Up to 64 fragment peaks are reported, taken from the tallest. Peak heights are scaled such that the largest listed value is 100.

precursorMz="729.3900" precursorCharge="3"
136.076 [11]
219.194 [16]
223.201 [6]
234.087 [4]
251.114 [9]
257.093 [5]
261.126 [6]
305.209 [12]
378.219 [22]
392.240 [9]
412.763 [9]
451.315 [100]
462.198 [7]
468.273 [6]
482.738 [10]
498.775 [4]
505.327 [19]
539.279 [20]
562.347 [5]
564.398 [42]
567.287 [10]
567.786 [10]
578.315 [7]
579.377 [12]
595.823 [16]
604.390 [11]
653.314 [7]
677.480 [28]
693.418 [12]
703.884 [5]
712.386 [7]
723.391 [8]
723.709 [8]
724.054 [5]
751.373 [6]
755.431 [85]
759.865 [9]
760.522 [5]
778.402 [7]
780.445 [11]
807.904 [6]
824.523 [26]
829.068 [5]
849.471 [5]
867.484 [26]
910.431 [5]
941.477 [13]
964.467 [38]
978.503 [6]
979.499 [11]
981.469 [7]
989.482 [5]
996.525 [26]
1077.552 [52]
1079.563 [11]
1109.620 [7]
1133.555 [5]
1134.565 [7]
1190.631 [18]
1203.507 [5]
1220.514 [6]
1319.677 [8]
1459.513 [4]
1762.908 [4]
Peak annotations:
ion	m/z
imm Y	136.076
cleaved tag	305.209
y1	451.315
b1	468.273
y6^2	498.775
y2-17	562.347
y2	579.377
y3	693.418
p-18^3	723.391
p-17^3	723.709
b3	778.402
y4	780.445
y5-18	849.471
y5	867.484
b5	964.467
y6-18	978.503
y6-17	979.499
y6	996.525
b6	1077.552
y7	1109.620
b7	1190.631
b8	1319.677
Best candidate: (+304.21)-YFYGELIESSNQK(+304.21)
Estimated confidence: firm, 99%
Modified residues: an iTRAQ 8-plex tag on the N-terminus and an iTRAQ 8-plex tag on K13
Molecular formula: C86[13C]14H152N22[15N]2O30
Theoretical neutral mass: 2185.1517 Da
Precursor error: -1.6 ppm
Intensity explained: 44%
Source protein: Protein CLP1 homolog (PHATRDRAFT_15508, B7G903)
Position in protein: 306-318
Protein's organism: Phaeodactylum tricornutum
Neutral mass: 2185.148 Da

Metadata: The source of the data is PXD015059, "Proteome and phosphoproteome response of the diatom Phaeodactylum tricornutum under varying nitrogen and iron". The origin of the sample is Phaeodactylum tricornutum. Sample details: material: cells. The sample was digested using trypsin. Spectra were acquired on LTQ Orbitrap Velos.